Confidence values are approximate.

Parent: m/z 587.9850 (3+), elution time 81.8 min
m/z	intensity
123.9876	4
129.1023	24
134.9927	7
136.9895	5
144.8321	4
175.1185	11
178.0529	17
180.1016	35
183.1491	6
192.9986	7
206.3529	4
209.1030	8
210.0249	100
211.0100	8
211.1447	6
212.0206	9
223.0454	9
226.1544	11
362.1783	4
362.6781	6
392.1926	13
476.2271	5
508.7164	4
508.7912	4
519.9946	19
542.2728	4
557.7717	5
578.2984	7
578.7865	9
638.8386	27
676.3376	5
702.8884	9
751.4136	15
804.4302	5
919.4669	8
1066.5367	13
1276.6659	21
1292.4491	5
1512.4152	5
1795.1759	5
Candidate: IM[Oxidation]PKPIFDKEQLMR [0.99]
Chemical formula: C79H132N20O21S2; Calculated monoisotopic mass: 1760.9317 Da; Intensity explained: 24%; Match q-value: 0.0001
Matched peaks: y1 175.1185, y5 676.3376, y6 804.4302, y7 919.4669, y8 1066.5367, y10 1276.6659, y10²⁺ 638.8386, y11²⁺ 702.8884, y12²⁺ 751.4136

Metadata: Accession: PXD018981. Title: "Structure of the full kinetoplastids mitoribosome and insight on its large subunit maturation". Species listed for the study: Leishmania tarentolae and Trypanosoma cruzi cruzi. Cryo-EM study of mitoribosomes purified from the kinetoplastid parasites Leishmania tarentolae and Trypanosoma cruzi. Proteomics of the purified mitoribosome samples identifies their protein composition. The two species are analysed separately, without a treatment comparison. The protease here was trypsin. Instrument used: Q Exactive.